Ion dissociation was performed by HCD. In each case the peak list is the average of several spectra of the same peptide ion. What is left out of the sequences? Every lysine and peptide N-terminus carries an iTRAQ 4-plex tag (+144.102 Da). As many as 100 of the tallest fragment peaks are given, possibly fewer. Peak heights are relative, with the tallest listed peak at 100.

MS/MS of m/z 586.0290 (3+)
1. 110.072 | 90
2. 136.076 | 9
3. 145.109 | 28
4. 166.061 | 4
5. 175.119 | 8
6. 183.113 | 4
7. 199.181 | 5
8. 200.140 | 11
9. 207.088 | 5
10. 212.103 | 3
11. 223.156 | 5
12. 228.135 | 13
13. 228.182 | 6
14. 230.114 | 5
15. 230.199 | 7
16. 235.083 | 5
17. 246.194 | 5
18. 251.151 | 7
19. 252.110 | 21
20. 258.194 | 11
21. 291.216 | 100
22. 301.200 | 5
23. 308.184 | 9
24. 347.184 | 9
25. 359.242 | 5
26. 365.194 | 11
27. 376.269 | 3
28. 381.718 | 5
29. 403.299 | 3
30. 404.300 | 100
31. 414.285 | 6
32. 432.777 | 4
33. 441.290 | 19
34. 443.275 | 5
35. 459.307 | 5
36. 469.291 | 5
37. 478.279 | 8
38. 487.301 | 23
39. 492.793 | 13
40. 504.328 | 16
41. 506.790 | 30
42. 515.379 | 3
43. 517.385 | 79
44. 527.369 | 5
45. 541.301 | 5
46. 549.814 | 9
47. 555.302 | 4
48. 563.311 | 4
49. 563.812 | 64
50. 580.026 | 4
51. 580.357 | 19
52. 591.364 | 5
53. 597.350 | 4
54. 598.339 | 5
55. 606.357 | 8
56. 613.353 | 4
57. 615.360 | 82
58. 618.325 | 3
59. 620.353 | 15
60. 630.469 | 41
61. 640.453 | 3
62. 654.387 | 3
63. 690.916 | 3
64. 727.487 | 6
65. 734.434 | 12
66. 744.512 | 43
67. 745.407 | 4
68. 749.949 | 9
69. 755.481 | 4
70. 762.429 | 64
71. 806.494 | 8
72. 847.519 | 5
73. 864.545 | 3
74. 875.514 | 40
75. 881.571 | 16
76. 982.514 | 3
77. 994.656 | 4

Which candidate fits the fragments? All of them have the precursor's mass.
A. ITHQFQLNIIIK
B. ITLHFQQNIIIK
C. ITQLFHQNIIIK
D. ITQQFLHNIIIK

It is D, ITQQFLHNIIIK. The number of matched b and y ions is 11 for A, 11 for B, 12 for C and 18 for D.

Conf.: 0.99
Annotated peaks: immonium H = 110.072, intact tag = 145.109, int. NI-28 = 200.140, int. TQ-18 = 212.103, int. LH-28 = 223.156, int. NI = 228.135, int. TQ = 230.114, a1 = 230.199, int. LH = 251.151, int. HN = 252.110, b1 = 258.194, y1 = 291.216, b2 = 359.242, int. LHN = 365.194, y2 = 404.300, y6-17(2+) = 432.777, y6(2+) = 441.290, a3 = 459.307, b3-18 = 469.291, int. LHNI = 478.279, b3 = 487.301, b7(2+) = 506.790, y3 = 517.385, b8-17(2+) = 555.302, b8(2+) = 563.812, p-18(3+) = 580.026, p-17(3+) = 580.357, b4-18 = 597.350, b4-17 = 598.339, b4 = 615.360, b9(2+) = 620.353, y4 = 630.469, y10-17(2+) = 690.916, y5-17 = 727.487, a5 = 734.434, y5 = 744.512, b5-17 = 745.407, y11(2+) = 749.949, b5 = 762.429, a6 = 847.519, y6-17 = 864.545, b6 = 875.514, y6 = 881.571, y7 = 994.656